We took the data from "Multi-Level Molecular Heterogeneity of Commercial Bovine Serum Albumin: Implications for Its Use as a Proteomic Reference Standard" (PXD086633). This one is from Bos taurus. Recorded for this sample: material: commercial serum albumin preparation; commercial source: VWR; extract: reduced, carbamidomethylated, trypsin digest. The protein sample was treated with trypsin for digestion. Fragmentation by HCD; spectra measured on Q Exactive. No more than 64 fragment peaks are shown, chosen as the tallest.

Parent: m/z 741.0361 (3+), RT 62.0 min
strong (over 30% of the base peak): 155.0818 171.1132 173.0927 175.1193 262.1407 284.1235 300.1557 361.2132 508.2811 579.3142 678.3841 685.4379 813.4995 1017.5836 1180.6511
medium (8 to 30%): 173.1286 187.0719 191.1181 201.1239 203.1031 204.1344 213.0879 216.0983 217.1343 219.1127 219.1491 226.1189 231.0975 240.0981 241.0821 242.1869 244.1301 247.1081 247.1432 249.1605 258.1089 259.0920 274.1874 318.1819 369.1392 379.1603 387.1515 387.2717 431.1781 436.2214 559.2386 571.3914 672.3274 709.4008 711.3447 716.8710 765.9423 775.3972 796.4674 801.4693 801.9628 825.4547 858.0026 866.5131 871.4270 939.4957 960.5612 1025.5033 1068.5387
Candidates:
1) ATEEQLKTVMENFVAFVDK with a sodium ion in place of a proton (+21.982 Da) (unlocalised) (0.90)
Taxon: Bos taurus
Fragment assignments:
b2-H2O	155.0818
b2	173.0927
y2-H2O	244.1301
y2	262.1407
b3-H2O	284.1235
int FVA	318.1819
y3	361.2132
int EEQ-H2O	369.1392
int EEQ	387.1515
b4	431.1781
y4	508.2811
b5	559.2386
y5	579.3142
b6	672.3274
y6	678.3841
y12++	711.3447
y13++	775.3972
y7	825.4547
y8	939.4957